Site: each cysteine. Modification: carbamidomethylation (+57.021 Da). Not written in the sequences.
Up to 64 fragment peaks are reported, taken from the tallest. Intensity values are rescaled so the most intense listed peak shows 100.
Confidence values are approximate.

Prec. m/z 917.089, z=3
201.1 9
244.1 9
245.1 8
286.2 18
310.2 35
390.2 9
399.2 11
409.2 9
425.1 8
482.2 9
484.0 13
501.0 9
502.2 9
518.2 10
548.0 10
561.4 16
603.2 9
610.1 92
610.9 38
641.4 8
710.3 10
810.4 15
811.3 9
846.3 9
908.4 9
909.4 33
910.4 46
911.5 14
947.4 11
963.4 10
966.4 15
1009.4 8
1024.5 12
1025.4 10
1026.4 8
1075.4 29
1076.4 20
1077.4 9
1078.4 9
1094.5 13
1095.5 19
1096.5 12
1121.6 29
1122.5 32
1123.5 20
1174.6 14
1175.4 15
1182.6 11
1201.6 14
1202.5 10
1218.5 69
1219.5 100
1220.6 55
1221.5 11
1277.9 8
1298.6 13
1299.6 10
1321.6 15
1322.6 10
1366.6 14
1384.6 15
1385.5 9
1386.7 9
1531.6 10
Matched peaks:
  310.2 y2
  425.1 y3
  482.2 b8(2+)
  548.0 b9(2+)
  603.2 b5-H2O
  710.3 y6
  811.3 y7
  910.4 y8
  911.5 y8 13C
  963.4 b8
  1025.4 y9
  1094.5 b9
  1122.5 y10
  1123.5 y10 13C
  1201.6 y11-H2O
  1219.5 y11
  1366.6 y12
Sequence: FSKEEVDQMFAAFPPDVTGN[Deamidated]LDYK (likely, 65%); alternatively FSKEEVDQ[Deamidated]MFAAFPPDVTGNLDYK (long shot, 10%)
Positional isomers that this scan does not fully resolve.
Neutral mass: 2748.245 Da

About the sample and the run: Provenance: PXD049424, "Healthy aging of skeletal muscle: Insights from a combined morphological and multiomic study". The sample is from Homo sapiens. Sample conditions: material: skeletal muscle biopsy; clinical group: healthy (no neuromuscular disorder); extract: whole tissue protein lysate, tryptic digest. Cleaved with trypsin. The peptide ions were fragmented by HCD; the mass spectrometer was Orbitrap Fusion Lumos. Fragment m/z values are accurate only to about 0.5.